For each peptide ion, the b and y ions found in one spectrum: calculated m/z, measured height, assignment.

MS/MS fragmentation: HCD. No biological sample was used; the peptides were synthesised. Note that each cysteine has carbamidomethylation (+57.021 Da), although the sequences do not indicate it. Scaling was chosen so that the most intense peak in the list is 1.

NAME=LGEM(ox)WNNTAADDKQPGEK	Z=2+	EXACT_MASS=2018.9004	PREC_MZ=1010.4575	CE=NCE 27
Mass	rel. int.	ion
300.16	0.06	b3
333.18	0.05	y3
430.23	1.00	y4
447.19	0.08	b4
558.29	0.05	y5
686.38	0.14	y6
747.31	0.05	b6
787.37	0.09	y14(2+)
801.41	0.17	y7
860.88	0.18	y15(2+)
861.36	0.05	b7
916.44	0.08	y8
925.40	0.13	y16(2+)
937.40	0.12	b17(2+)
953.92	0.12	y17(2+)
987.47	0.19	y9
1058.51	0.24	y10
1159.56	0.15	y11
1219.50	0.06	b11
1273.60	0.20	y12
1334.53	0.11	b12
1387.64	0.21	y13
1462.63	0.05	b13
1573.72	0.15	y14
1590.69	0.27	b14

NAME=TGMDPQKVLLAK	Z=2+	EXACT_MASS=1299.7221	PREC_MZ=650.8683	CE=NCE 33
Mass	rel. int.	ion
147.11	0.41	y1
159.08	0.25	b2
218.15	0.56	y2
290.12	0.15	b3
331.23	0.24	y3
379.68	0.02	b7(2+)
400.27	0.01	y7(2+)
405.14	0.56	b4
429.21	0.07	b8(2+)
444.32	0.20	y4
448.80	0.84	y8(2+)
485.75	0.03	b9(2+)
502.20	0.03	b5
506.31	0.22	y9(2+)
543.39	0.15	y5
571.83	0.14	y10(2+)
600.34	0.26	y11(2+)
630.26	0.09	b6
671.48	0.17	y6
758.35	0.11	b7
799.54	0.08	y7
857.42	0.26	b8
896.59	1.00	y8
970.50	0.32	b9
1011.62	0.22	y9
1083.59	0.19	b10
1142.66	0.04	y10
1154.62	0.10	b11
1199.68	0.01	y11

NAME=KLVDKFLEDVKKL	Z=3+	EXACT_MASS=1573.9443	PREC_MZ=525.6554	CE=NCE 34
Mass	rel. int.	ion
132.10	0.27	y1
242.19	0.18	b2
244.18	0.05	y4(2+)
260.20	1.00	y2
341.25	0.14	b3
366.22	0.09	y6(2+)
388.29	0.32	y3
422.76	0.18	y7(2+)
456.28	0.27	b4
487.36	0.23	y4
496.29	0.05	y8(2+)
544.80	0.09	b9(2+)
560.34	0.18	y9(2+)
584.38	0.18	b5
602.39	0.23	y5
617.86	0.18	y10(2+)
658.38	0.23	b11(2+)
667.39	0.45	y11(2+)
723.93	0.32	y12(2+)
731.43	0.55	y6
844.51	0.27	y7
991.58	0.14	y8
1088.60	0.05	b9
1187.67	0.09	b10
1234.70	0.05	y10